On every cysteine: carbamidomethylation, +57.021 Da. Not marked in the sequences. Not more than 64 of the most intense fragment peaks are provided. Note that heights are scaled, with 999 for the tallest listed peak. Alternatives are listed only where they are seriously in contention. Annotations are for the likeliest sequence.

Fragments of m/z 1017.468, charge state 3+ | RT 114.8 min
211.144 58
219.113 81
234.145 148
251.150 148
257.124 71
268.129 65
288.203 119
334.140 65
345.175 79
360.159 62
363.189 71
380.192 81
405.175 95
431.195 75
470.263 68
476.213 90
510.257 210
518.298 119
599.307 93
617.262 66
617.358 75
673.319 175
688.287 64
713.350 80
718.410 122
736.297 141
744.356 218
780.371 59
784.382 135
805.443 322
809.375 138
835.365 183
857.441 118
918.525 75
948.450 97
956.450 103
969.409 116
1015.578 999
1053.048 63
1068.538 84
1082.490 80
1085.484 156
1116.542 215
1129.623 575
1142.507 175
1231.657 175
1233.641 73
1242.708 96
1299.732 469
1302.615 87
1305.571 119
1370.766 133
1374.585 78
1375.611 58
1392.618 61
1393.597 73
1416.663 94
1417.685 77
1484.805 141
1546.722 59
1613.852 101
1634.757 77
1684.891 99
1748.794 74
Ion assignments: 234.145 = y2; 363.189 = y3; 510.257 = y4; 673.319 = y5; 744.356 = y6; 857.441 = y7; 1116.542 = y9; 1302.615 = y10; 1416.663 = y11; 251.150 = b2; 380.192 = b3; 219.113 = b4²⁺; 809.375 = b8; 956.450 = b9; 1085.484 = b10; 1142.507 = b11; 1305.571 = b12; 1392.618 = b13; 1634.757 = b15; 1748.794 = b16; 345.175 = y3-H2O; 1374.585 = b13-H2O; 334.140 = internal FEG
Proposed peptide: LHEGGLSDFEGYSLENWVCLAYFESK (prob. 0.99)
Mods: only the fixed ones
Molecular formula: C139H196N32O44S
Share of listed intensity explained: 32%
Cleavages seen: 18 of 25
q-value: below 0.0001
Residues the ladder does not order: L1-H2, G5-D8, L14-E15, V18-C19, S25-K26

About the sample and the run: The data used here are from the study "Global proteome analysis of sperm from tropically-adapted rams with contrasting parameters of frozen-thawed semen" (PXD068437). Sample source (organism): Ovis aries. Experimental condition: strain: hair sheep. Digestion: trypsin. Spectrometer: Q Exactive Plus.